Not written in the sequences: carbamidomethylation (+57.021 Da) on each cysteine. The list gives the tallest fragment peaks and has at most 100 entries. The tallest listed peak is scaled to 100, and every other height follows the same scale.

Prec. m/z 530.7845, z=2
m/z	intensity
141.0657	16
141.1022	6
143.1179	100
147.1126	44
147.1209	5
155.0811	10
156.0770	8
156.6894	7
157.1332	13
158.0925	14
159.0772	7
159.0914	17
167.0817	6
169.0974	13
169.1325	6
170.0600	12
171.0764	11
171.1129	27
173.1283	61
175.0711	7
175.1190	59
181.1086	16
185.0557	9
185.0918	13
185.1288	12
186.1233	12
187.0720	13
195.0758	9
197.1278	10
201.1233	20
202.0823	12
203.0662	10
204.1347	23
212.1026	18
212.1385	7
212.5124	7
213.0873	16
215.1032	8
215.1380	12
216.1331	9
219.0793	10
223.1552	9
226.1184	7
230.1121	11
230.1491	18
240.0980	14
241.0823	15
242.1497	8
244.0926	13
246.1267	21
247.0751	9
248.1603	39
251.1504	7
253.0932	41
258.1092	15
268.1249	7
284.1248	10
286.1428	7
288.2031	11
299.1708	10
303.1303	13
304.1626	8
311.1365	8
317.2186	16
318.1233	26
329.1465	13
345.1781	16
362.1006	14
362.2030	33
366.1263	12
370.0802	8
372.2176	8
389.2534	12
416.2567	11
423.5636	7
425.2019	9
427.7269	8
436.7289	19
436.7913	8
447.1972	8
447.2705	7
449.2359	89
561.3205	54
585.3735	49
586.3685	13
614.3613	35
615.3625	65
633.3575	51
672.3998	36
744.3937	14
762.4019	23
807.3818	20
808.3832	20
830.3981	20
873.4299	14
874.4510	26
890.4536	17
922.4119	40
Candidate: GLQEALSNTK
Reliability: confident
Mods: none; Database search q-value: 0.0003; Source protein: Hypoxia up-regulated protein 1 (MMYC01_209757, A0A175VQ26); Location: 791-800; Species: Madurella mycetomatis; Observed mass: 1059.554 Da; Order not fixed by the main ion series: G1-L2, A5-L6
Identified fragments: 143.1179 a2; 147.1126 y1; 171.1129 b2; 230.1491 y2-H2O; 248.1603 y2; 299.1708 b3; 303.1303 internal-SNT; 311.1365 internal-QEA-H2O; 329.1465 internal-QEA; 345.1781 y3-NH3; 362.2030 y3; 436.7289 y8-H2O++; 449.2359 y4; 633.3575 y6; 744.3937 y7-H2O; 762.4019 y7; 873.4299 y8-NH3; 890.4536 y8

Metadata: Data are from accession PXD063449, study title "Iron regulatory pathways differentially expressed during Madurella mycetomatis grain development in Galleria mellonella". Sample source (organism): Madurella mycetomatis. The proteins underwent trypsin digestion. Fragmentation by HCD; spectra measured on Q Exactive.